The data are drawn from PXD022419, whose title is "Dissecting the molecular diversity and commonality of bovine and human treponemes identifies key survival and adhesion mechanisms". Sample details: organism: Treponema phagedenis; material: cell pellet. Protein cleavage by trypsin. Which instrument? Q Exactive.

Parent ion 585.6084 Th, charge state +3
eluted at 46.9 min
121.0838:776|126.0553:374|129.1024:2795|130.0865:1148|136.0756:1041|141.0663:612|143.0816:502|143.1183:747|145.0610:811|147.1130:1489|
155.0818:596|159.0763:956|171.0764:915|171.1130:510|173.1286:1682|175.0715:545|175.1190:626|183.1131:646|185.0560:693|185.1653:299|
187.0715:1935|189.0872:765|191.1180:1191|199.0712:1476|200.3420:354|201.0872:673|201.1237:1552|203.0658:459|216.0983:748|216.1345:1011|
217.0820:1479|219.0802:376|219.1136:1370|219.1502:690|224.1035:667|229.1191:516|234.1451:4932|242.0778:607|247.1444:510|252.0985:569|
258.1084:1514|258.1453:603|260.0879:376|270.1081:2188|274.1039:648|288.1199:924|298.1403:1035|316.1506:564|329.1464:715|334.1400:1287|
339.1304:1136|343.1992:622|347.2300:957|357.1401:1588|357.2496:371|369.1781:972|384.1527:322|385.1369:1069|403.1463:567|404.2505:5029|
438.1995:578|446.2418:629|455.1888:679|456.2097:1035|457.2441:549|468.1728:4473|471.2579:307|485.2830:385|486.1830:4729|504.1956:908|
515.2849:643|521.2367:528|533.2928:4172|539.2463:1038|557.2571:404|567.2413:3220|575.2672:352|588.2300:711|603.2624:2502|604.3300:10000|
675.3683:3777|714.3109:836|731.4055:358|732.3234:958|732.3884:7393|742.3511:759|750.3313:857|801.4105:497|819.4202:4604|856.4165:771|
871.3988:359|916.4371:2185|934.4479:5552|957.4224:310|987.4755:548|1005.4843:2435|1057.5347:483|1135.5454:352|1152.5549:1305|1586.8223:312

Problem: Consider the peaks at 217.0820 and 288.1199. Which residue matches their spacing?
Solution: It works out to 71.0379, which fits alanine (A) (residue mass 71.0371).

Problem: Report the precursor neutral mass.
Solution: From (m/z − 1.00728) × 3 we get 1753.803 Da.

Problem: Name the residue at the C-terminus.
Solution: K, that is, lysine.

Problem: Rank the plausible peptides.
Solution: ESADTVFADSGAAEGISK
Confidence: 99%
Also possible: none in contention

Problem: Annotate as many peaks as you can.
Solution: y1-H2O+ = 129.1024, y1-NH3+ = 130.0865, internal-SA-H2O = 141.0663, internal-AA = 143.0816, internal-GI-CO = 143.1183, internal-SG = 145.0610, y1+ = 147.1130, internal-SA = 159.0763, internal-GI = 171.1130, internal-TV-CO = 173.1286, internal-DS-CO = 175.0715, internal-TV-H2O = 183.1131, internal-DS-H2O = 185.0560, internal-AD = 187.0715, a2+ = 189.0872, internal-FA-CO = 191.1180, b2-H2O+ = 199.0712, internal-AE = 201.0872, internal-TV = 201.1237, internal-DS = 203.0658, internal-SGA = 216.0983, y2-H2O+ = 216.1345, b2+ = 217.0820, internal-FA = 219.1136, internal-VF-CO = 219.1502, y2+ = 234.1451, internal-DSG-H2O = 242.0778, internal-VF = 247.1444, internal-AEG = 258.1084, y5-H2O++ = 258.1453, internal-DSG = 260.0879, b3-H2O+ = 270.1081, internal-SAD = 274.1039, b3+ = 288.1199, internal-DTV-H2O = 298.1403, internal-DTV = 316.1506, internal-GAAE = 329.1464, internal-FAD = 334.1400, y3+ = 347.2300, b4-H2O+ = 385.1369, b4+ = 403.1463, y4+ = 404.2505, b5-H2O+ = 486.1830, b5+ = 504.1956, y5-H2O+ = 515.2849, y5+ = 533.2928, a6+ = 575.2672, b6+ = 603.2624, y6+ = 604.3300, y7+ = 675.3683, b7-H2O+ = 732.3234, y8+ = 732.3884, b7+ = 750.3313, y9-H2O+ = 801.4105, y9+ = 819.4202, y10-H2O+ = 916.4371, y10+ = 934.4479, y11-H2O+ = 987.4755, y11+ = 1005.4843, y12+ = 1152.5549

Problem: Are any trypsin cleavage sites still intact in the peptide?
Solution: It has none.

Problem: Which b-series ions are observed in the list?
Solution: b2, b3, b4, b5, b6 and b7.

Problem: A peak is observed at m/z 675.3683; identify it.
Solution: The identity of the m/z 675.3683 peak is y7+: the last 7 residues (AAEGISK), charge 1+.